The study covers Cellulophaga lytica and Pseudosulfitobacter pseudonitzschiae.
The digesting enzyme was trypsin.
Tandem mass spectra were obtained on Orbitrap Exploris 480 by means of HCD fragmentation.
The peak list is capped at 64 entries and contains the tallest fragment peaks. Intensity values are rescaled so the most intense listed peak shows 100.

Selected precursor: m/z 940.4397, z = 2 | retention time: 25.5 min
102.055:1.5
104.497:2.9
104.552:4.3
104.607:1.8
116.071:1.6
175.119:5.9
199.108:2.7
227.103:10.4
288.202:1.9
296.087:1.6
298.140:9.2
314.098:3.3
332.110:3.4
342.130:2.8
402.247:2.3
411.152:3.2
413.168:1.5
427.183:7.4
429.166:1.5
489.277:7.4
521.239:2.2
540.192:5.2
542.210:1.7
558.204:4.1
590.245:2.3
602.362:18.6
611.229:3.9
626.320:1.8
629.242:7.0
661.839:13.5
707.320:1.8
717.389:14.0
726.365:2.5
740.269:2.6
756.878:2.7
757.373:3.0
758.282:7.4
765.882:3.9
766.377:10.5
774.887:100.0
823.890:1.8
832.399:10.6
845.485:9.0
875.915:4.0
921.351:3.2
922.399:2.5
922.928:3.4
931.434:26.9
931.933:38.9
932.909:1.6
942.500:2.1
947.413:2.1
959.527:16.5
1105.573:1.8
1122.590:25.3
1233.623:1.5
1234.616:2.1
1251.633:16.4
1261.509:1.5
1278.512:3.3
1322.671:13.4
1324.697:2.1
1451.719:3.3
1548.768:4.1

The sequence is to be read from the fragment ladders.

The precursor is at m/z 940.4397, its charge is 2+, and its neutral mass is 1878.865 Da.

y ladder as read from the C-terminus, with water plus a proton (19.018) as the base:
y1 175.119: +156.101 = R
y2 288.202: +113.083 = L/I
y3 402.247: +114.045 = N
y4 489.277: +87.030 = S
y5 602.362: +113.085 = L/I
y6 717.389: +115.027 = D
y7 845.485: +128.096 = K
y8 959.527: +114.042 = N
y9 1122.590: +163.063 = Y
y10 1251.633: +129.043 = E
y11 1322.671: +71.038 = A
y12 1451.719: +129.048 = E
y13 1548.768: +97.049 = P
Difference between MH+ and the last y ion: 331.10 = residues not identified by this step

In the b series, reading runs from the N-terminus and begins at a proton (1.007):
b? 332.110: +331.103 = residues not identified by this step
b? 429.166: +97.056 = P
b? 558.204: +129.038 = E
b? 629.242: +71.038 = A
b? 758.282: +129.040 = E
b? 921.351: +163.069 = Y
b? 1278.512: +357.161 = residues not identified by this step

Together the steps give <gap 331.103>PEAEYNKDLSNLR, with each open stretch written as its mass. Any L could be I.

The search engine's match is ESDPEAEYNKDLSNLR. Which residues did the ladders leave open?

Gap 331.103 -> ESD (331.102)
Whole peptide: calculated 1878.860 Da, measured 1878.865.

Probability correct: 99%
Fragment assignments: 102.06 -> a1, 175.12 -> y1, 199.11 -> internal PE-CO, 227.10 -> internal PE, 288.20 -> y2, 298.14 -> internal PEA, 314.10 -> b3-H2O, 332.11 -> b3, 342.13 -> internal DPE, 402.25 -> y3, 411.15 -> b4-H2O, 413.17 -> internal DPEA, 427.18 -> internal PEAE, 429.17 -> b4, 489.28 -> y4, 521.24 -> internal YNKD, 540.19 -> b5-H2O, 558.20 -> b5, 590.25 -> internal PEAEY, 602.36 -> y5, 611.23 -> b6-H2O, 626.32 -> y10++, 629.24 -> b6, 661.84 -> y11++, 717.39 -> y6, 726.37 -> y12++, 740.27 -> b7-H2O, 758.28 -> b7, 765.88 -> y13-H2O++, 766.38 -> y13-NH3++, 774.89 -> y13++, 823.89 -> y14-NH3++, 832.40 -> y14++, 845.49 -> y7, 875.92 -> y15++, 921.35 -> b8, 931.43 -> parent-H2O++, 931.93 -> parent-H2O++ 13C, 942.50 -> y8-NH3, 959.53 -> y8, 1105.57 -> y9-NH3, 1122.59 -> y9, 1233.62 -> y10-H2O, 1234.62 -> y10-NH3, 1251.63 -> y10, 1278.51 -> b11, 1322.67 -> y11, 1451.72 -> y12, 1548.77 -> y13